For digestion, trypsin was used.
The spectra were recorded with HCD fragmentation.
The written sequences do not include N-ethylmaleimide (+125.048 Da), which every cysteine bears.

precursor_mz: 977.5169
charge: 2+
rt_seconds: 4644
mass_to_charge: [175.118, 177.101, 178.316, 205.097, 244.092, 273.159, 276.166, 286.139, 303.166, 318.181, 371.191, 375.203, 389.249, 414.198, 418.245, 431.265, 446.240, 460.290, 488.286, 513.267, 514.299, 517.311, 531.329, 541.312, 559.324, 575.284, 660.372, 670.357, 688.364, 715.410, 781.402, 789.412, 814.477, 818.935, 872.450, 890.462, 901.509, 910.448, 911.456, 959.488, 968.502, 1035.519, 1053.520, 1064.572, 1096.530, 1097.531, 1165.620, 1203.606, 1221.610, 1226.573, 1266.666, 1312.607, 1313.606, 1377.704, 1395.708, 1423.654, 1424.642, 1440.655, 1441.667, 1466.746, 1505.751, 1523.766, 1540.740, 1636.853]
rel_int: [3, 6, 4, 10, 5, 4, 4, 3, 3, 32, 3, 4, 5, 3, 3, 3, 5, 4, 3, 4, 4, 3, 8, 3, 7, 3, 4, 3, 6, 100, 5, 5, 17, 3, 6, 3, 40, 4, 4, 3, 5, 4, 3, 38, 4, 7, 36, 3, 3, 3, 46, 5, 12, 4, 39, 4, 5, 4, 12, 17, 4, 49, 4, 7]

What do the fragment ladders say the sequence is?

The uncharged mass of the precursor at m/z 977.5169 (2+) is 1953.019 Da.

y series, reading in from the C-terminus, initial value water plus a proton (19.018):
y1 175.118: +156.100 = R
y2 276.166: +101.048 = T
y3 389.249: +113.083 = L/I
y4 460.290: +71.041 = A
y5 517.311: +57.021 = G
y7 715.410: +198.099 = a gap consistent with P + T
y8 814.477: +99.067 = V
y9 901.509: +87.032 = S
y10 1064.572: +163.063 = Y
y11 1165.620: +101.048 = T
y12 1266.666: +101.046 = T
y13 1395.708: +129.042 = E
y14 1466.746: +71.038 = A
y15 1523.766: +57.020 = G
y16 1636.853: +113.087 = L/I
Intact peptide (MH+) less the final y ion: 317.17 = a gap, left open

b-ion ladder, read starting at the N-terminus, from a single proton (1.007):
b2 205.097: +204.090 = a gap consistent with F + G
b3 318.181: +113.084 = L/I
b4 431.265: +113.084 = L/I
b5 488.286: +57.021 = G
b6 559.324: +71.038 = A
b7 688.364: +129.040 = E
b8 789.412: +101.048 = T
b9 890.462: +101.050 = T
b10 1053.520: +163.058 = Y

These steps get as far as (204.090 Da)LLGAETTYSV(198.099 Da)GALTR, leaving the gaps open. I and L are not distinguished.

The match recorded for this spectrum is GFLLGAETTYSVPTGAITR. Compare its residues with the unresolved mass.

204.090 Da is GF, whose residues add up to 204.090.
198.099 Da is PT, whose residues add up to 198.100.
Calculated mass 1953.021 Da; observed 1953.019 Da.

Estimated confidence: 99%
Fragment annotation: y(7) at 715.410, y(15) at 1523.766, y(12) at 1266.666, y(9) at 901.509, y(13) at 1395.708, y(10) at 1064.572, y(11) at 1165.620, b(3) at 318.181, y(8) at 814.477, y(14) at 1466.746, b(2) at 205.097, a(6) at 531.329, y(16) at 1636.853, b(6) at 559.324, b(7) at 688.364, a(2) at 177.101, b(9)-H2O at 872.450, y(3) at 389.249, parent-H2O 2+ at 968.502, b(8) at 789.412, y(2) at 276.166, a(7) at 660.372, y(15)-H2O at 1505.751, y(13)-H2O at 1377.704, b(10)-H2O at 1035.519, y(4) at 460.290, b(4) at 431.265, b(6)-H2O at 541.312, b(12)-H2O at 1221.610, y(16) 2+ at 818.935, b(9) at 890.462, y(5) at 517.311, y(1) at 175.118, b(7)-H2O at 670.357, b(10) at 1053.520, b(5) at 488.286, internal LGAE at 371.191